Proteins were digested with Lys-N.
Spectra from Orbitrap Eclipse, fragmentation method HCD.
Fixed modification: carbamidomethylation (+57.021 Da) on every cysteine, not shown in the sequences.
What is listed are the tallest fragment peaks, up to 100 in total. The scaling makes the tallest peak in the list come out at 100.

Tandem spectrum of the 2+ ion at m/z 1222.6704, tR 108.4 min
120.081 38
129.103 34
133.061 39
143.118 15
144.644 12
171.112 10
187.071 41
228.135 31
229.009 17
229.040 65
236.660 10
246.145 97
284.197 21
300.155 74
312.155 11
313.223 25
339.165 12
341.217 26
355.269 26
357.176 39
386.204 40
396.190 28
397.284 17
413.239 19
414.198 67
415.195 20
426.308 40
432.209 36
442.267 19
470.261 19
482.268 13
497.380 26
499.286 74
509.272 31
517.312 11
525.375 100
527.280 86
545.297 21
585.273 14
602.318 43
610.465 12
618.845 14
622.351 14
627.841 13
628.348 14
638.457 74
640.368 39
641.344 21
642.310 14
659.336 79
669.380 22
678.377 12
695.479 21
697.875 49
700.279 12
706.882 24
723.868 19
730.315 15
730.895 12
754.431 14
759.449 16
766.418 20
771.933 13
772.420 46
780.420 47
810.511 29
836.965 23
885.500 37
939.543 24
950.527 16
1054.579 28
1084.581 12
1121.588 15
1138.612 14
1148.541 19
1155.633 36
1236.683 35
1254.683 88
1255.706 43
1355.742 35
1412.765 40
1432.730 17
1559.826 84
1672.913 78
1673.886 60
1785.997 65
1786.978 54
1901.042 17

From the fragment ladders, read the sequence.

The 2+ precursor ion, m/z 1222.6704, has neutral mass 2443.326 Da.

y ions, from the C-terminus, starting at water plus a proton (19.018):
y1 133.061: +114.043 = N
y2 246.145: +113.084 = L/I
y(n) 432.209: +186.064 = possibly W, or A + D, or E + G (order not shown)
y(n) 545.297: +113.088 = L/I
y(n) 602.318: +57.021 = G
y(n) 659.336: +57.018 = G
y(n) 772.420: +113.084 = L/I
y(n) 885.500: +113.080 = L/I
From the end of the y ladder to the whole peptide (MH+): 1558.83 = an unresolved gap

Reading the b ions from the N-terminus, with a proton (1.007) as the start:
b(n) 355.269: +354.262 = an unresolved gap
b(n) 426.308: +71.039 = A
b(n) 525.375: +99.067 = V
b(n) 638.457: +113.082 = L/I
b(n) 695.479: +57.022 = G
b(n) 810.511: +115.032 = D
b(n) 939.543: +129.032 = E
b(n) 1054.579: +115.036 = D
b(n) 1155.633: +101.054 = T
b(n) 1254.683: +99.050 = V
b(n) 1355.742: +101.059 = T
b(n) 1412.765: +57.023 = G
b(n) 1559.826: +147.061 = F
b(n) 1672.913: +113.087 = L/I
b(n) 1785.997: +113.084 = L/I

These steps get as far as <gap 354.262>AVLGDEDTVTGFLLGGL<gap 186.064>LN, leaving the gaps open. Read L as L or I.

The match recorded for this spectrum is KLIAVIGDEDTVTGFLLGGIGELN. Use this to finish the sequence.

Gap 354.262 -> KLI (354.263)
Gap 186.064 -> GE (186.064)
Peptide mass: 2443.321 Da (calculated).

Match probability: 99%
Peak assignments: b5+ 525.375, y2+ 246.145, b12+ 1254.683, y5-H2O+ 527.280, b15+ 1559.826, y7+ 659.336, b16+ 1672.913, IGE internal 300.155, b6+ 638.457, y4-H2O+ 414.198, b17+ 1785.997, b14-H2O++ 697.875, b15++ 780.420, y8+ 772.420, y6+ 602.318, GE internal 187.071, b4+ 426.308, b14+ 1412.765, y1+ 133.061, y3-H2O+ 357.176, F immonium 120.081, y9+ 885.500, b11+ 1155.633, y4+ 432.209, b13+ 1355.742, b12-H2O+ 1236.683, y2-H2O+ 228.135, b8+ 810.511, b10+ 1054.579, AVIG internal 341.217, a5+ 497.380, b3+ 355.269, b9+ 939.543, b14++ 706.882, b16++ 836.965, b13-H2O++ 669.380, IAV internal 284.197, b7+ 695.479, y5+ 545.297, IGEL internal 413.239, LIAV internal 397.284, b19++ 950.527, AV-CO internal 143.118, b12++ isotope 628.348, y7-NH3+ 642.310, b12-H2O++ 618.845, b11-NH3+ 1138.612, b12++ 627.841, b13++ 678.377, a6+ 610.465, AV internal 171.112